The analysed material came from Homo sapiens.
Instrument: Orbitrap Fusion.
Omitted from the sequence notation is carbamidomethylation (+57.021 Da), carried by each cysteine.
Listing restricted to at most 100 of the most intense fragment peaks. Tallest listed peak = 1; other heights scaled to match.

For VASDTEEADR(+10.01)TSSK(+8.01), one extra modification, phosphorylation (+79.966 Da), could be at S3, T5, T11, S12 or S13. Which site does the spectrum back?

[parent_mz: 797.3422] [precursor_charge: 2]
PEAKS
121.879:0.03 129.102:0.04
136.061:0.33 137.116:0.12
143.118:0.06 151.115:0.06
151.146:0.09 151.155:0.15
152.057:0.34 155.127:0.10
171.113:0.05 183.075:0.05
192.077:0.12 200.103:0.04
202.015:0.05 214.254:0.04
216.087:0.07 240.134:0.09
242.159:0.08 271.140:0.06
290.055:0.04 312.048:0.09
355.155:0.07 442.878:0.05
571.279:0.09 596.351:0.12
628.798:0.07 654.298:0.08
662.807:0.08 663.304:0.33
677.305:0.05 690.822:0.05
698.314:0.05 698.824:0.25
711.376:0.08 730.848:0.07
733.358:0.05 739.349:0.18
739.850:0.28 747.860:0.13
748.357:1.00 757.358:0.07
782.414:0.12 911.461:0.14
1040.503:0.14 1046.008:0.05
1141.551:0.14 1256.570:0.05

Answer: S3 (VAS(+79.97)DTEEADR(+10.01)TSSK(+8.01)). S3, not T5, is consistent with y10^2 at 571.279, y11^2 at 628.798 and y10 at 1141.551. Evidence: y8 at 911.461, y9 at 1040.503 and y10 at 1141.551. Fits S3. Does not fit T11. The assignment to S3 agrees with y8 at 911.461, y9 at 1040.503 and y10 at 1141.551, while the assignment to S12 does not.

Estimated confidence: 99%
Explained peaks:
137.116  y1-18
143.118  a2
155.127  y1
171.113  b2
240.134  b3-98
242.159  y2
571.279  y10^2
596.351  y5
628.798  y11^2
663.304  y12-98^2
698.824  y13-98^2
711.376  y6
748.357  precursor-98^2
782.414  y7
911.461  y8
1040.503  y9
1141.551  y10
1256.570  y11